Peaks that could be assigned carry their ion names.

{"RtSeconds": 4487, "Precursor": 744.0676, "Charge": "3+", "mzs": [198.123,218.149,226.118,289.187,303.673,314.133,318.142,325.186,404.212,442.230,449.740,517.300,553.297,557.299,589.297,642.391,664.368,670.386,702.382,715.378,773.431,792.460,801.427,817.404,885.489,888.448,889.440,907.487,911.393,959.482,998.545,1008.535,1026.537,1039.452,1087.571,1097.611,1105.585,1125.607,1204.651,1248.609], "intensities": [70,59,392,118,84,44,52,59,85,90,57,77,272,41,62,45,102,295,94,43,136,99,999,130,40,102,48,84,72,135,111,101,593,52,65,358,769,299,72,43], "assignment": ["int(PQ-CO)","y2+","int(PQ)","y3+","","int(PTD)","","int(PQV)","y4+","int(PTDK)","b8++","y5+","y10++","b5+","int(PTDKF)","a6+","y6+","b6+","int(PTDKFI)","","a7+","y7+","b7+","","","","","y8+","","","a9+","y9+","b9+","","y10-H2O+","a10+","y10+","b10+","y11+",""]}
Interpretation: TADRLLMPQVPTDKFIDAAK - very strong
Modified residues: none | Molecular formula: C99H164N26O30S | Species: Streptococcus mutans | Order not shown by the fragments: T1-L5, A19-K20

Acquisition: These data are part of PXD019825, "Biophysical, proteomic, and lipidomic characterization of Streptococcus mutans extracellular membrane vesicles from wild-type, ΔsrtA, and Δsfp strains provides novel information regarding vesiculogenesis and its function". This one is from Streptococcus mutans serotype C. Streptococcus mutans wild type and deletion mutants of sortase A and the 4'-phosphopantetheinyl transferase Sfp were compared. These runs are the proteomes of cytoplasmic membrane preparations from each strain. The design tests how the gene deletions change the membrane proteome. Digestion enzyme: trypsin. Measured on Q Exactive HF.